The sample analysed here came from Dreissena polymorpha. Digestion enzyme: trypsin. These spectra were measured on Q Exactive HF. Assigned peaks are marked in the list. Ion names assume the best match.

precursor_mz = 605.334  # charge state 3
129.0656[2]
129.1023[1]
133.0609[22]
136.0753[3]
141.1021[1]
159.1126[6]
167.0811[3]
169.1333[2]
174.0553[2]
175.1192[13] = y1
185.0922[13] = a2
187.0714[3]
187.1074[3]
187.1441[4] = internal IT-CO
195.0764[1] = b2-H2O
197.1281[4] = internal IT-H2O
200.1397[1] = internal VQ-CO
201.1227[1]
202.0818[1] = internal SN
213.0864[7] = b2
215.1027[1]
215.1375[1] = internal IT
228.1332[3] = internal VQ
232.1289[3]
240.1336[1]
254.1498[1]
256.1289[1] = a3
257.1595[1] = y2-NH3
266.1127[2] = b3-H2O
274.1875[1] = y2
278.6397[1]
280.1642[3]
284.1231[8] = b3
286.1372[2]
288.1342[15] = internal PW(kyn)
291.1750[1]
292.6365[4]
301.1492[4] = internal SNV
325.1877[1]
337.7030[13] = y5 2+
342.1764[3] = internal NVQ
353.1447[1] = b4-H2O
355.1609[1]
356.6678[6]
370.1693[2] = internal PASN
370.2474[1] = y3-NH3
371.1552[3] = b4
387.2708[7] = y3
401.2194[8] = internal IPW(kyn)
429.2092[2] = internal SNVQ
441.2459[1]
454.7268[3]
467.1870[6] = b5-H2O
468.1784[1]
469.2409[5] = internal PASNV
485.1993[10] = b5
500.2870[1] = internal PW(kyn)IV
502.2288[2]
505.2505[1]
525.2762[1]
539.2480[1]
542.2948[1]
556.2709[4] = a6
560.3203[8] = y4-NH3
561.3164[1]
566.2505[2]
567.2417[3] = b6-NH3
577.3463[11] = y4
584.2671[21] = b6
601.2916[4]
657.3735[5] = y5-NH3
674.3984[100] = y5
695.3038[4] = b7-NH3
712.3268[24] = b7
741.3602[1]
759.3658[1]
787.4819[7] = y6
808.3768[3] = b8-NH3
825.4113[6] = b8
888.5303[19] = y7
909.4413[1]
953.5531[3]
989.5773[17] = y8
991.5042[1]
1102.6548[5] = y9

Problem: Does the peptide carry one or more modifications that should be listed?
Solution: Yes, it is modified: oxidation to kynurenine on W13.

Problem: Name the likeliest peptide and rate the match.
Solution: DPASNVQITTIPW(kyn)IVR
Confidence: very likely